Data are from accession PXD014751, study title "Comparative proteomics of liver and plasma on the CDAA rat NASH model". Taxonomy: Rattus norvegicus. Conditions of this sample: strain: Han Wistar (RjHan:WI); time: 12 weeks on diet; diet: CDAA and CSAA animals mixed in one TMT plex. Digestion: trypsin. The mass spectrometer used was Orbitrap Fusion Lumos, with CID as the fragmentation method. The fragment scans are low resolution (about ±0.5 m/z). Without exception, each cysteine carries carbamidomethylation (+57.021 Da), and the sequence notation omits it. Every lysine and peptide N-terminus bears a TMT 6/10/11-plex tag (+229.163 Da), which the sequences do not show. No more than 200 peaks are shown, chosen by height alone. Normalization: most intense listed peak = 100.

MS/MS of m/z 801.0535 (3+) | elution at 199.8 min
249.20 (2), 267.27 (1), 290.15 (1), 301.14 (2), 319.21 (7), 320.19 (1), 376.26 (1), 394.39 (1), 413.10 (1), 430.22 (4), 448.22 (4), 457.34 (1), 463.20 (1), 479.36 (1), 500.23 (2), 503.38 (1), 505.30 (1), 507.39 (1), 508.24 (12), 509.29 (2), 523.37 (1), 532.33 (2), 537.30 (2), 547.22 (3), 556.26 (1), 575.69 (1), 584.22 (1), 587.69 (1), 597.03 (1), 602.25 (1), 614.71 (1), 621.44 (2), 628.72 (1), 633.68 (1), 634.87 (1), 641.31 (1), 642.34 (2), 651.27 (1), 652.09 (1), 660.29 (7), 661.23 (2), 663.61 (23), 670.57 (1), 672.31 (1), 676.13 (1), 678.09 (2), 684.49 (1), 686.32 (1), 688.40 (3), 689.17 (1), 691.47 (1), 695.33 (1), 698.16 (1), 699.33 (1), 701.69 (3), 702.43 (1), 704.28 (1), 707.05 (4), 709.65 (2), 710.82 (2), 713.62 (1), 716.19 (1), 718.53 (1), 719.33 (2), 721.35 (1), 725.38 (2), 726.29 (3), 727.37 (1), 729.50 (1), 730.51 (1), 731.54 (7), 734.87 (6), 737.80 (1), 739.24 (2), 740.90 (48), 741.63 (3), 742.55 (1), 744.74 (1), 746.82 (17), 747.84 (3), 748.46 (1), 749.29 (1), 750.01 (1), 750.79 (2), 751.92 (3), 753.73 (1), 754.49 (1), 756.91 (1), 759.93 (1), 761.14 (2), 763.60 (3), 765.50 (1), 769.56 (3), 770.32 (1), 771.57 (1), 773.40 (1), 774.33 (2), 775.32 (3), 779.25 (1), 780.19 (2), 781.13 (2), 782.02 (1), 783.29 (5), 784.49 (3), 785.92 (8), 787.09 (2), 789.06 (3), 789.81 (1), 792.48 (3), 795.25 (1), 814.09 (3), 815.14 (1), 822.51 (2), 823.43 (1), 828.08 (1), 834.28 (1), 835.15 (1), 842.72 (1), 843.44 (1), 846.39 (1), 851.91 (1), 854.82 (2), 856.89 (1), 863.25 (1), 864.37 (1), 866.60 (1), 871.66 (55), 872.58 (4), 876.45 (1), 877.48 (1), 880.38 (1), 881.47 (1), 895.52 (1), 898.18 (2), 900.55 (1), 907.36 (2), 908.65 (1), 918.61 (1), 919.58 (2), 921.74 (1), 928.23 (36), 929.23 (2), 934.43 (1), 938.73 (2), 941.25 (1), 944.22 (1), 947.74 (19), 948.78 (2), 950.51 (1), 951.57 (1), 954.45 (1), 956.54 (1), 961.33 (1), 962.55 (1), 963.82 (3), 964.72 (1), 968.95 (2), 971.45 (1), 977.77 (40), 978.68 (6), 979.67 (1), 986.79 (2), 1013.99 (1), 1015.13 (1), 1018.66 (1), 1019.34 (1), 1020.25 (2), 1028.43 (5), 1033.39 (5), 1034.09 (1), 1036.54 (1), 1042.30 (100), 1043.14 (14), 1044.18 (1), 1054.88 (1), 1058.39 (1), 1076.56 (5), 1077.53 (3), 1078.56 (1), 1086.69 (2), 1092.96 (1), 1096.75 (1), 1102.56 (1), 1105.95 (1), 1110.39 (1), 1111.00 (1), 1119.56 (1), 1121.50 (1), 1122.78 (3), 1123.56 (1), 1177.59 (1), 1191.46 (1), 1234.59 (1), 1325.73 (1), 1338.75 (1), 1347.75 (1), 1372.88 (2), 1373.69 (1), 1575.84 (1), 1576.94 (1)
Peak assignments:
1042.30 b17^2
871.66 b14^2
740.90 b18^3
977.77 b16^2
928.23 b15^2
663.61 b10^2
947.74 y17^2
508.24 b2
319.21 y2
660.29 y5
1076.56 y9
707.05 b11^2
430.22 y3-18
448.22 y3
814.09 b13^2
1077.53 y9 isotope
763.60 b12^2
547.22 y4
775.32 y6
907.36 b7
301.14 y2-18
509.29 b2 isotope
661.23 y5 isotope
Best candidate: YDVGGGERFDSLTDLVEHY
Reliability: almost certain
Elemental formula: C104[13C]4H158N25[15N]O36
Share of listed intensity explained: 57%
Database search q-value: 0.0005
Protein match: Tyrosine-protein phosphatase non-receptor type 11 (Ptpn11, P41499)
Organism: Rattus norvegicus
Measured neutral mass: 2400.139 Da
Residues whose order the peaks leave open: Y1-D2, V3-E7, R8-D10